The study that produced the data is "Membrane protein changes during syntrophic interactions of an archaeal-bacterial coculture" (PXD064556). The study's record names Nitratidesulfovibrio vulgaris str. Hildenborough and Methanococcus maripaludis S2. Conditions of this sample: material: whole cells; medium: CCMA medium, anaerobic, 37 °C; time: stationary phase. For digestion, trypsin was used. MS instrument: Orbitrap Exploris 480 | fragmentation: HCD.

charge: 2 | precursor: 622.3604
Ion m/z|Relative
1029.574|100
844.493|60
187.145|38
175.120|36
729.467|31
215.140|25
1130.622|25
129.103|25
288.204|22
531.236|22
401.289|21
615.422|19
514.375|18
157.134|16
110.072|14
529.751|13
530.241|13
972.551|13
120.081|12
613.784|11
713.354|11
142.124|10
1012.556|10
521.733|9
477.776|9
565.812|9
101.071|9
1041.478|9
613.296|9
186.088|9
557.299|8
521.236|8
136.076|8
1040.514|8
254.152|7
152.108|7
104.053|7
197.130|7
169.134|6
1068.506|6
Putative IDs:
* LTGQDNTLILR (prob. 0.99)
Modifications: none; Formula: C53H94N16O18; Calculated monoisotopic mass: 1242.6932 Da; Matched intensity: 68%; Bonds covered: 10 of 10
Fragment annotation:
175.12	y1
288.20	y2
401.29	y3
514.38	y4
615.42	y5
729.47	y6
844.49	y7
972.55	y8
1029.57	y9
1130.62	y10
565.81	y10++
215.14	b2
477.78	y8-H2O++
1012.56	y9-NH3
557.30	y10-NH3++
197.13	b2-H2O
254.15	b3-H2O
187.15	a2
186.09	internal-GQ
101.07	Imm-Q